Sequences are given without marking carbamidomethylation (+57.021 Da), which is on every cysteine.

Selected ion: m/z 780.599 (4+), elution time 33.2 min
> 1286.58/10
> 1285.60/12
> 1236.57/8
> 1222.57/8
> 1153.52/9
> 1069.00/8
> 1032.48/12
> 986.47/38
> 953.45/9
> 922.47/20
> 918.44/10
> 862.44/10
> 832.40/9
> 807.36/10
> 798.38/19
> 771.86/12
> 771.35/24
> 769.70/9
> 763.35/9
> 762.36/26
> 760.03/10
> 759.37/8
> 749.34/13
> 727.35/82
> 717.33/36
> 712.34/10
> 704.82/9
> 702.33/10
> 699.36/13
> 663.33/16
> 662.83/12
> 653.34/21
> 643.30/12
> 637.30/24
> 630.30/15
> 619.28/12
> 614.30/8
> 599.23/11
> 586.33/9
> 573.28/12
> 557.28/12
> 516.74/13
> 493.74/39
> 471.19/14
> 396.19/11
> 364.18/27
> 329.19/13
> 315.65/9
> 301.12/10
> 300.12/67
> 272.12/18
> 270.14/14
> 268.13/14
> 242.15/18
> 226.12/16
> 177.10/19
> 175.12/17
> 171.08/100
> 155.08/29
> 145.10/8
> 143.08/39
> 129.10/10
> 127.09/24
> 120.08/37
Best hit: GP[+15.9949]P[+15.9949]GPAGAP[+15.9949]GPQGFQGNP[+15.9949]GEP[+15.9949]GEP[+15.9949]GVSGPM[+15.9949]GPR, 35% / another sequence or form, 65%
Neutral mass: 3118.367 Da
Peak annotations:
> 1286.58/10 unknown
> 1285.60/12 y13
> 1236.57/8 b14
> 1222.57/8 unknown
> 1153.52/9 unknown
> 1069.00/8 unknown
> 1032.48/12 b12
> 986.47/38 y10
> 953.45/9 unknown
> 922.47/20 y10-CH4SO
> 918.44/10 unknown
> 862.44/10 unknown
> 832.40/9 unknown
> 807.36/10 b10
> 798.38/19 y8-H2O
> 771.86/12 unknown
> 771.35/24 unknown
> 769.70/9 unknown
> 763.35/9 unknown
> 762.36/26 unknown
> 760.03/10 unknown
> 759.37/8 unknown
> 749.34/13 unknown
> 727.35/82 unknown
> 717.33/36 y7
> 712.34/10 unknown
> 704.82/9 unknown
> 702.33/10 unknown
> 699.36/13 unknown
> 663.33/16 unknown
> 662.83/12 unknown
> 653.34/21 y7-CH4SO
> 643.30/12 y13^2
> 637.30/24 b8
> 630.30/15 y6
> 619.28/12 b8-H2O
> 614.30/8 unknown
> 599.23/11 P[+15.9949]GEP[+15.9949]GE internal
> 586.33/9 unknown
> 573.28/12 y5
> 557.28/12 unknown
> 516.74/13 unknown
> 493.74/39 y10^2
> 471.19/14 unknown
> 396.19/11 P[+15.9949]GPQ internal
> 364.18/27 unknown
> 329.19/13 y3
> 315.65/9 y6^2
> 301.12/10 unknown
> 300.12/67 P[+15.9949]GE internal
> 272.12/18 unknown
> 270.14/14 P[+15.9949]GV internal
> 268.13/14 P[+15.9949]GP internal
> 242.15/18 unknown
> 226.12/16 GPA internal
> 177.10/19 unknown
> 175.12/17 y1
> 171.08/100 b2
> 155.08/29 unknown
> 145.10/8 unknown
> 143.08/39 a2
> 129.10/10 unknown
> 127.09/24 unknown
> 120.08/37 F immonium

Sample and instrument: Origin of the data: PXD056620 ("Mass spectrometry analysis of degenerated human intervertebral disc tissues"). Sample: Homo sapiens. Conditions of this sample: material: intervertebral disc; clinical group: degenerative disc disease. enzyme=trypsin. Setup: Q Exactive HF, HCD.